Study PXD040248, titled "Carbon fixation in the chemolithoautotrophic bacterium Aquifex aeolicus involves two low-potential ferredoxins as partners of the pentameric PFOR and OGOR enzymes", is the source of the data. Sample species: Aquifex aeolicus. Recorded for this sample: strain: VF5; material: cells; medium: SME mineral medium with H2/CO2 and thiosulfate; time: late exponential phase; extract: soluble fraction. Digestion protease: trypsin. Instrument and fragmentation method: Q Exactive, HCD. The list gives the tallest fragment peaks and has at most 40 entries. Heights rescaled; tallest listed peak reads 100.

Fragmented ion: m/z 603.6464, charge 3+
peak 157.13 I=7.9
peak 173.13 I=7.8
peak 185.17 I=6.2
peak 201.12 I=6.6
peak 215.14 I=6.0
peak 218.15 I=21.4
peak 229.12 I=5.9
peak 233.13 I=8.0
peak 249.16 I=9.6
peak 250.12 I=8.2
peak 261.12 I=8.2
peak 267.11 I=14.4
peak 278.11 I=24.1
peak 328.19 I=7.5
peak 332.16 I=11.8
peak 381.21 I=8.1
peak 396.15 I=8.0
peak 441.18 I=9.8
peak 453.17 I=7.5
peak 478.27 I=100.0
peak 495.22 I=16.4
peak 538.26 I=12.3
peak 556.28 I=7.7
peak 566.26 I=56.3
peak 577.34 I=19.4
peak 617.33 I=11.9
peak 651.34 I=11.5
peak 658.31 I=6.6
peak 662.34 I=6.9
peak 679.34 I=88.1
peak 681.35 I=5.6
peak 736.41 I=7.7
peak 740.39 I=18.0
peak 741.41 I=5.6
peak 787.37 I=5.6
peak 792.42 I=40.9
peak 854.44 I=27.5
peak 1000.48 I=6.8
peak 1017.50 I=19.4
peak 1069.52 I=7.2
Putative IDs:
#1 HEEGILIYNYVPYAK	99%
PTMs: none
Molecular formula: C86H125N19O24
Backbone bonds with an ion: 12 of 14
Protein: N5-carboxyaminoimidazole ribonucleotide synthase (purK, O66608)
Stretches of unproven order: H1-E2, A14-K15
Ion assignments:
- y2 +AK, 218.15
- y3 +Y, 381.21
- y4 +P, 478.27
- y5 +V, 577.34
- y6 +Y, 740.39
- y7 +N, 854.44
- y8 +Y, 1017.50
- b2 +HE, 267.11
- b3 +E, 396.15
- b4 +G, 453.17
- b5 +I, 566.26
- b6 +L, 679.34
- b7 +I, 792.42
- b9 +YN, 1069.52
- y2-NH3, 201.12
- y8-NH3, 1000.48
- a5, 538.26
- a6, 651.34
- int(PY-CO), 233.13
- int(YN-CO), 250.12
- int(PY), 261.12
- int(YN), 278.11
- int(PYA), 332.16
- int(YNY), 441.18